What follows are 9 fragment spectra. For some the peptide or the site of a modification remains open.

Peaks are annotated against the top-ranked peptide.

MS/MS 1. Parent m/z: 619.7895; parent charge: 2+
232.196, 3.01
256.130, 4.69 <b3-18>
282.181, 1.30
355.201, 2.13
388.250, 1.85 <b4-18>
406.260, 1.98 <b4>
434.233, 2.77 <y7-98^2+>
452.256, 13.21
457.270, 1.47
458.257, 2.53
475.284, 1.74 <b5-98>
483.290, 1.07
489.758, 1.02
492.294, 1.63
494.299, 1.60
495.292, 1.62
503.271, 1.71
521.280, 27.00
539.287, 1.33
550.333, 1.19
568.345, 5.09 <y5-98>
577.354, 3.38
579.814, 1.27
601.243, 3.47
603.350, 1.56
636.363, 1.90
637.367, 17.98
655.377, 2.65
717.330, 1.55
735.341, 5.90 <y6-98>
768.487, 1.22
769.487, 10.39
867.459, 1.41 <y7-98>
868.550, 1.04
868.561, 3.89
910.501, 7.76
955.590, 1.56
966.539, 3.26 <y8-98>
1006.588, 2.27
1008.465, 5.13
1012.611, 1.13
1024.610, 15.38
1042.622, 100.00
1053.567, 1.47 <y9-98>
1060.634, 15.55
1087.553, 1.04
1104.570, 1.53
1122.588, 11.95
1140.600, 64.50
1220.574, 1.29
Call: SSVK[Label:2H(4)]S[Phospho]GS[Phospho]R[Label:13C(6)]EK[Label:2H(4)] - favoured, 75%; SS[Phospho]VK[Label:2H(4)]SGS[Phospho]R[Label:13C(6)]EK[Label:2H(4)] - outside chance, 5%
Too few site-determining ions to place the modification firmly.
Taxon: Homo sapiens; Measured neutral mass: 1237.564 Da

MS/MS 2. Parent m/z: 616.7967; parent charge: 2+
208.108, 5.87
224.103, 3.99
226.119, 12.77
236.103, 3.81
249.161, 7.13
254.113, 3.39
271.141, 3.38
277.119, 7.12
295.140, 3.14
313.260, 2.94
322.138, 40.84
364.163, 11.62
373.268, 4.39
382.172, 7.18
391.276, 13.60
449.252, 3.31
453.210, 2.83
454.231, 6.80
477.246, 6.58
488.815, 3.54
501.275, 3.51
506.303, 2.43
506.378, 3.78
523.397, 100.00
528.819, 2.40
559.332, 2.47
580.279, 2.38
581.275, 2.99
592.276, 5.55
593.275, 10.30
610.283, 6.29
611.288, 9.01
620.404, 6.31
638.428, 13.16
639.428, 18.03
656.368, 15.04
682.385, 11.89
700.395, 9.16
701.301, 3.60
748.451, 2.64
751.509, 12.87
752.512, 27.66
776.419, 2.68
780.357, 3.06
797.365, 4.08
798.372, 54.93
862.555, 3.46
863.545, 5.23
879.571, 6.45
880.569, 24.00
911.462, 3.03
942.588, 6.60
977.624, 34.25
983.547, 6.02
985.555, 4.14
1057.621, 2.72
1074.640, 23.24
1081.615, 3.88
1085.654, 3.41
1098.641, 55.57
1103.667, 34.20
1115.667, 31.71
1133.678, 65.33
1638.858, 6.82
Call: no confident match
Measured neutral mass: 1231.579 Da

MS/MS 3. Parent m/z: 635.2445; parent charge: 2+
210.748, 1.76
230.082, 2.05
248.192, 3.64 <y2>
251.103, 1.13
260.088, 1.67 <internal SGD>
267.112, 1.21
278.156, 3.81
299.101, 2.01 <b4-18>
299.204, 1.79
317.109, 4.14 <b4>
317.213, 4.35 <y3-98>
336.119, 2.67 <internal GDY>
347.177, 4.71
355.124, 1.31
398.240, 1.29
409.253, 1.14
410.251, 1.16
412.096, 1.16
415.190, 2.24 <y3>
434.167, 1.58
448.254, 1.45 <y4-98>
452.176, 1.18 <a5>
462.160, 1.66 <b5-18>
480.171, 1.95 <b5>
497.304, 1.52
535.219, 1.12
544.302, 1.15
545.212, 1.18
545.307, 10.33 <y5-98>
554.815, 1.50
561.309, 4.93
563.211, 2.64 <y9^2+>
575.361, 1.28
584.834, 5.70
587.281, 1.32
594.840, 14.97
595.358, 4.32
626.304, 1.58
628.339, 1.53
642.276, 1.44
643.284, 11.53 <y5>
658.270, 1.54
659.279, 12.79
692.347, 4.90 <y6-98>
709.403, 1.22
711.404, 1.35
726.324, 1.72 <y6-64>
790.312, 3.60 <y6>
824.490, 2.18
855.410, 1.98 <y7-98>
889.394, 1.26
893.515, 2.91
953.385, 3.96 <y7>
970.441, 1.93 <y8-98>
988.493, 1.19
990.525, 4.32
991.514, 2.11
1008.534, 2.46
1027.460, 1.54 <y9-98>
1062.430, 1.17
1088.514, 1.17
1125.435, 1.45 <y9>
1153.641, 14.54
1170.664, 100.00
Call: GSGDYM[Oxidation]PMS[Phospho]PK[Label:2H(4)] - probable, 85%; GSGDYMPM[Oxidation]S[Phospho]PK[Label:2H(4)] - outside chance, 15%
Too few site-determining ions to place the modification firmly.
Precursor mass error: -0.9 ppm; Taxon: Homo sapiens; Measured neutral mass: 1268.474 Da

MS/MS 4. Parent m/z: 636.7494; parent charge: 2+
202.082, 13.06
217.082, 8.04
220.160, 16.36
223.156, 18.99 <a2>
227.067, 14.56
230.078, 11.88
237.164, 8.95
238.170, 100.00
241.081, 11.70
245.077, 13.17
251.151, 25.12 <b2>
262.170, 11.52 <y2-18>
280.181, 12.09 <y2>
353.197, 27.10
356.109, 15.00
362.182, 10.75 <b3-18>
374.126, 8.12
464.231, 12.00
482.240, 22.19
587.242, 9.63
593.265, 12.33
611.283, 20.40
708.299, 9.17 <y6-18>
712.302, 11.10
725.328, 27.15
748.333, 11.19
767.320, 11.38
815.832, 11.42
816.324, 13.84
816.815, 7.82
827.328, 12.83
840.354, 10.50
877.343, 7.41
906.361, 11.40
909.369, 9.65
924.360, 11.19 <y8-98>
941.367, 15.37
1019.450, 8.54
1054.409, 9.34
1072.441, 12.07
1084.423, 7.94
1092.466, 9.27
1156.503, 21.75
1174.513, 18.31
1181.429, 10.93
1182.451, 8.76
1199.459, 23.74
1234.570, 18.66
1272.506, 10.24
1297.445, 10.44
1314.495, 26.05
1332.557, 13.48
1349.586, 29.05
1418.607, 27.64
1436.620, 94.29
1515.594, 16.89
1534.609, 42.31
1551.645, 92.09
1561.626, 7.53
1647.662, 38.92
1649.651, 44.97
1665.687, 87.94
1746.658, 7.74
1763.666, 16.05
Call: HLES[Phospho]SDEDEK[Label:2H(4)] - outside chance, 30%; HLESS[Phospho]DEDEK[Label:2H(4)] - outside chance, 10%
Too few site-determining ions to place the modification firmly.
Measured neutral mass: 1271.484 Da

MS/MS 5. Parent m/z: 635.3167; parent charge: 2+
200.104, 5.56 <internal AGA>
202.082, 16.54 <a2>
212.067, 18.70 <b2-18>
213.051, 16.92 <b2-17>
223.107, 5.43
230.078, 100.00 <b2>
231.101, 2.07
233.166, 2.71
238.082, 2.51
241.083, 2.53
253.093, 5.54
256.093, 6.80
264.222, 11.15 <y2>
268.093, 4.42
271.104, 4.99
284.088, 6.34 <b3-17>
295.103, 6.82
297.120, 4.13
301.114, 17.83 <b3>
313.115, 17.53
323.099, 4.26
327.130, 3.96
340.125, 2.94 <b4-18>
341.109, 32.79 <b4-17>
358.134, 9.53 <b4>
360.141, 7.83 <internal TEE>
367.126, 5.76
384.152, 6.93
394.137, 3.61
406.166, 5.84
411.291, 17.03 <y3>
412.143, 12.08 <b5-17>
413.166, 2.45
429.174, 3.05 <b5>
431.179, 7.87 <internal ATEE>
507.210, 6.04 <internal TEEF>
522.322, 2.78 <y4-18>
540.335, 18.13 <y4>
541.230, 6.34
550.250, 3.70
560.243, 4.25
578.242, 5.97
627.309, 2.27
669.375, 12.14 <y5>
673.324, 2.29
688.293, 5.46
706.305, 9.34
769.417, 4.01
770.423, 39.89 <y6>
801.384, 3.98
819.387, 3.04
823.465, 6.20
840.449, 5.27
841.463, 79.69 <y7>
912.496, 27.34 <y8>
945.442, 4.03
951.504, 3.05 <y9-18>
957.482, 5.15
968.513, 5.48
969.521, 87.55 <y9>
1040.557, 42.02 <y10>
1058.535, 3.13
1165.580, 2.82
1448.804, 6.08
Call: DNAGAATEEFIK[Label:2H(4)] - secure, 99%
Precursor mass error: +0.2 ppm; Taxon: Homo sapiens; Measured neutral mass: 1268.619 Da

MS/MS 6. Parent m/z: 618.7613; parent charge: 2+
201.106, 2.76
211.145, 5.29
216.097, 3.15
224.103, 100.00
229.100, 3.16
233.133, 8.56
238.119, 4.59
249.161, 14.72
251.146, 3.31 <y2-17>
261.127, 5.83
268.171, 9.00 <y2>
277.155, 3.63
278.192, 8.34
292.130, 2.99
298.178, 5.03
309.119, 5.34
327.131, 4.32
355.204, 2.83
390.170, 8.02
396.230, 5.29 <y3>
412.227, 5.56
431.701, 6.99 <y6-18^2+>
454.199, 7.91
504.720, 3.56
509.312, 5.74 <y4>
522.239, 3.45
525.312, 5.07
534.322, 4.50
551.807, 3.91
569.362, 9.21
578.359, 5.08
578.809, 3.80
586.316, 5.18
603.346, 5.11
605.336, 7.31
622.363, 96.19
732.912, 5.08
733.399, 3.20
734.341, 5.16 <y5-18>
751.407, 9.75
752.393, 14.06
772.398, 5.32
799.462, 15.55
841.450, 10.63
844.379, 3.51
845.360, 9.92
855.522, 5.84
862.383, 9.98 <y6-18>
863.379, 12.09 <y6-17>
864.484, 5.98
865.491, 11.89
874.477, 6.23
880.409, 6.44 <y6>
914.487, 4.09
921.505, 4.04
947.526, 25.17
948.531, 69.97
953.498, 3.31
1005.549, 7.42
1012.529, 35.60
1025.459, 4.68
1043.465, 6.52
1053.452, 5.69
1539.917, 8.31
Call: IY[Phospho]QY[Phospho]IQSR[Label:13C(6)] - favoured, 65%
Measured neutral mass: 1235.508 Da

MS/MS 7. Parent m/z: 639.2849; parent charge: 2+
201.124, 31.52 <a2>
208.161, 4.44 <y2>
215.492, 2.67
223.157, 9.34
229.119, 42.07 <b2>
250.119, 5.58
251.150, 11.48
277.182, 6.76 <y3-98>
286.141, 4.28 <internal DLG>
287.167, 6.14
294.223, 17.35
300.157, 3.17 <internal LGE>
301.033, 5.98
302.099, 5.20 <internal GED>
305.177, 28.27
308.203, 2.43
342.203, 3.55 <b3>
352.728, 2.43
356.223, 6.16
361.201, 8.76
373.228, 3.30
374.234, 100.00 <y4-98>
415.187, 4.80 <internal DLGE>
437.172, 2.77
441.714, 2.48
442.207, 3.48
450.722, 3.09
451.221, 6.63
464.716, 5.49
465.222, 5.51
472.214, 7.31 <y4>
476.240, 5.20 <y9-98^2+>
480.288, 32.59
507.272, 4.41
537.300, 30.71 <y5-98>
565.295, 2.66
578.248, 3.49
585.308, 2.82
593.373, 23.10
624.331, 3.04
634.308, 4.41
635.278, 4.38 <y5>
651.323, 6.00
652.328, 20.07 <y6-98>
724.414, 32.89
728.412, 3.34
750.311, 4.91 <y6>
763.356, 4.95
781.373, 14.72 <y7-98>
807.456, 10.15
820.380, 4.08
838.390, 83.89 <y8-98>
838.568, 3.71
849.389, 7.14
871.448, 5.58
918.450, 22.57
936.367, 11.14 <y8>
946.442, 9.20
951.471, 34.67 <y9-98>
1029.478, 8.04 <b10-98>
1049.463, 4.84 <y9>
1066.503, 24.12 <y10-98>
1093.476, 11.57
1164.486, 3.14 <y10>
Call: LDLGEDYPS[Phospho]GK[Label:2H(4)] - secure, 99%
Precursor mass error: +2.1 ppm; Taxon: Homo sapiens; Measured neutral mass: 1276.555 Da

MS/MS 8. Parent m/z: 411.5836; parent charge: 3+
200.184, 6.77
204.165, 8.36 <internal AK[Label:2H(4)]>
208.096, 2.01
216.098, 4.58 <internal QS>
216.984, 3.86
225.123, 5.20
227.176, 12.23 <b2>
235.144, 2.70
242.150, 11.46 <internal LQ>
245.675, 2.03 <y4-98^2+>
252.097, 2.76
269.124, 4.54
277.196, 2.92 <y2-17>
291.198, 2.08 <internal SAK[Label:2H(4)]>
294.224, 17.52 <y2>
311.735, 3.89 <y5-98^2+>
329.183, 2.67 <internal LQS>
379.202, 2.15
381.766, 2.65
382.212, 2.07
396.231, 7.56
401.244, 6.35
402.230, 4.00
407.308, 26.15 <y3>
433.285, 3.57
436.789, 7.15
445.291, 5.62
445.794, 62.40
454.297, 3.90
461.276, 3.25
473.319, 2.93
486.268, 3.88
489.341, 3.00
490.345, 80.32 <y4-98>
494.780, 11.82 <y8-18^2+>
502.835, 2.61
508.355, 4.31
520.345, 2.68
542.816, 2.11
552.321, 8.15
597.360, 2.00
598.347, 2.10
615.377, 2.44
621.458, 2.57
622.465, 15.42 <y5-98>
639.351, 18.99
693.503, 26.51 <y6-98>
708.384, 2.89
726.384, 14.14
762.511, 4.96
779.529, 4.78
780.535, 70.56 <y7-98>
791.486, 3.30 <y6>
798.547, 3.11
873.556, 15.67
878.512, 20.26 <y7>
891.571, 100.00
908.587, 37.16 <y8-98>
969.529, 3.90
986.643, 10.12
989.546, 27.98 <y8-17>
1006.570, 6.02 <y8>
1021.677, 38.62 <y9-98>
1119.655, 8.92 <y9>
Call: LLQSAK[Label:2H(4)]T[Phospho]ILR[Label:13C(6)] - secure, 99%
Precursor mass error: -0.7 ppm; Taxon: Homo sapiens; Measured neutral mass: 1231.729 Da

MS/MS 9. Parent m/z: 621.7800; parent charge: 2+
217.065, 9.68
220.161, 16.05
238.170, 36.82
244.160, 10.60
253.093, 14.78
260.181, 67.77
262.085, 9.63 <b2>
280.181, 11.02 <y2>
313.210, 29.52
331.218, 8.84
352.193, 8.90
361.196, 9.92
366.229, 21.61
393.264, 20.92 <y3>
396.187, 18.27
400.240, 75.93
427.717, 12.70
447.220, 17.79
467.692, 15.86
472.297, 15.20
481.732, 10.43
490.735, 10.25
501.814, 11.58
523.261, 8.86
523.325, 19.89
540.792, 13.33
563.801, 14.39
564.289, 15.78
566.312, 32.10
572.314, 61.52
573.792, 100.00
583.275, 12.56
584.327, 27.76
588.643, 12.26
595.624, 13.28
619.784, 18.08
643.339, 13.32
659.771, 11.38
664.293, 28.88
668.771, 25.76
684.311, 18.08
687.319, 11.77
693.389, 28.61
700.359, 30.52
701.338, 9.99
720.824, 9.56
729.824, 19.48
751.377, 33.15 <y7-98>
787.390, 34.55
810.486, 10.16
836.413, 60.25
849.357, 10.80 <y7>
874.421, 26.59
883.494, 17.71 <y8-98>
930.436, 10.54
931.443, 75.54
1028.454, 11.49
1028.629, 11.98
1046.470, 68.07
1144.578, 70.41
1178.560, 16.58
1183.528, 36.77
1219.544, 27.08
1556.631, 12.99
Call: M[Oxidation]NK[Label:2H(4)]S[Phospho]SSDLEK[Label:2H(4)] - uncertain, 40%; M[Oxidation]NK[Label:2H(4)]SSS[Phospho]DLEK[Label:2H(4)] - outside chance, 15%; M[Oxidation]NK[Label:2H(4)]SS[Phospho]SDLEK[Label:2H(4)] - outside chance, 10%
Too few site-determining ions to place the modification firmly.
Measured neutral mass: 1241.545 Da

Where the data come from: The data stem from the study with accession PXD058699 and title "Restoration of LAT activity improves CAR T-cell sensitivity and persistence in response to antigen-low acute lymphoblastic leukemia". Organism: Homo sapiens. The study asks why CD22BBz CAR T-cells respond poorly to antigen-low leukemia, using SILAC phosphoproteomics. CD22BBz CAR Jurkat cells were co-incubated for 15 minutes with NALM6 cells expressing wild-type or low CD22. Heavy and light CAR-Jurkat cells were mixed per replicate, with label-flip in two of four replicates. Enzyme: trypsin. The measurements were made on Q Exactive HF-X. Charge deconvolution was applied to those fragments whose charge was readable.